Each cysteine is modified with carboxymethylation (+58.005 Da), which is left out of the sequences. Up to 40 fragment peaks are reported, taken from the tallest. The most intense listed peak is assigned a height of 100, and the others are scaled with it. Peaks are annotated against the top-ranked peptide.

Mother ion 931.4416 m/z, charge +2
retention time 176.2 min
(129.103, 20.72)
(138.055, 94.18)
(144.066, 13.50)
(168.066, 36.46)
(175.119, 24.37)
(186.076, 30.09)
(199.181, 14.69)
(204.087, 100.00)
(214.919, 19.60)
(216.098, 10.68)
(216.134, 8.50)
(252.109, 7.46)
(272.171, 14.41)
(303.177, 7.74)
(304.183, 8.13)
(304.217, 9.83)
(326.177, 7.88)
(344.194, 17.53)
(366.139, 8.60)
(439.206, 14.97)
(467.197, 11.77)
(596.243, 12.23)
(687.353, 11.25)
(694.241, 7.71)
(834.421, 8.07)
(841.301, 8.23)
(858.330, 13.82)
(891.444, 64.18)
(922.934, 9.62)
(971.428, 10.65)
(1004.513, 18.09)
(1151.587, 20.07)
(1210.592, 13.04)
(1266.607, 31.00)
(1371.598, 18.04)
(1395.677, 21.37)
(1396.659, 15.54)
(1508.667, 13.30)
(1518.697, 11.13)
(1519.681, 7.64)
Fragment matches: y1 +R = 175.119, y2 +Q = 303.177, y6 = 687.353, y7 +F = 834.421, y8 +G = 891.444, y9 +I = 1004.513, y10 +F = 1151.587, y11 +D = 1266.607, y12 +E = 1395.677, b2 +NT = 216.098, b4 +NH = 467.197, b5 +E = 596.243, b7 +DF = 858.330, b8 +I = 971.428, b6-NH3 = 694.241, b7-NH3 = 841.301, a4 = 439.206, p-NH3++ = 922.934
First choice: NTNHEDFIGFANAQQR 0.90
Chemical formula: C79H116N26O27
Monoisotopic mass: 1860.8503 Da
Precursor error: +9.8 ppm
Explained intensity: 38%
Peptide ends: one end was not made by the enzyme

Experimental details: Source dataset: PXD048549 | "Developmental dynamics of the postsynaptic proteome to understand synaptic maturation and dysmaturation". Organisms in this study: Callithrix jacchus and Mus musculus. The study tracks how the protein composition of the postsynaptic density changes during brain development in mice (2 to 12 weeks) and common marmosets (0 to 24 months) using label-free proteomics of purified postsynaptic density fractions. This dataset holds a single marmoset brain run, so it supports no within-dataset comparison. Recorded for this sample: health: normal; time: adult; extract: postsynaptic density fraction. Enzyme: trypsin. Instrument: Q Exactive HF-X, HCD.